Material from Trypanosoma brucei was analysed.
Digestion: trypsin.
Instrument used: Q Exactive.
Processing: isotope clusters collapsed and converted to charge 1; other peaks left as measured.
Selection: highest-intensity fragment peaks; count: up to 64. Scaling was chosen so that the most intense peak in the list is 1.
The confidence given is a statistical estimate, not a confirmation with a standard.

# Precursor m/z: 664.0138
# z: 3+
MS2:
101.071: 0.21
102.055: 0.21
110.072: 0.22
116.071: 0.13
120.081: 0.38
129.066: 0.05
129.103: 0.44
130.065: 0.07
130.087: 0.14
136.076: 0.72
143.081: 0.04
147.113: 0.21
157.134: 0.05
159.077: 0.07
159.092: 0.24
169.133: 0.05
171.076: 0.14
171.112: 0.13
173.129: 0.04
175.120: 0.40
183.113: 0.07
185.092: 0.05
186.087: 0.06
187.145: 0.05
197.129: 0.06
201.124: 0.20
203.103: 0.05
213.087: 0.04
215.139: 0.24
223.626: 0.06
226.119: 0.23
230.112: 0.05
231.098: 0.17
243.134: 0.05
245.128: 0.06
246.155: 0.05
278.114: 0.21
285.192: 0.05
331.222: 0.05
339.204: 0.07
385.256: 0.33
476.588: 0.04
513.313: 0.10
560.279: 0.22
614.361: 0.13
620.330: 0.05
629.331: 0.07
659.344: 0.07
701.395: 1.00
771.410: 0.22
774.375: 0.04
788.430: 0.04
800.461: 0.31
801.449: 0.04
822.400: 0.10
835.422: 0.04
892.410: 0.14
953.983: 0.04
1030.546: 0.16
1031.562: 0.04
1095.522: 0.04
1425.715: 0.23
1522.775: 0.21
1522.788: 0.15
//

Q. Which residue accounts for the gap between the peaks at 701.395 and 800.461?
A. The difference is 99.066, which corresponds to valine (V), residue mass 99.068.

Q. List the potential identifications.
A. GTYNPQISVTEVSTQPLR
Match confidence: high
Competing matches: nothing close

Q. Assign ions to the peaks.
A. [(175.120, "y1"), (385.256, "y3"), (513.313, "y4"), (614.361, "y5"), (701.395, "y6"), (800.461, "y7"), (1030.546, "y9"), (159.077, "b2"), (774.375, "b7"), (339.204, "int(PQI)"), (101.071, "imm(Q)"), (102.055, "imm(E)"), (136.076, "imm(Y)")]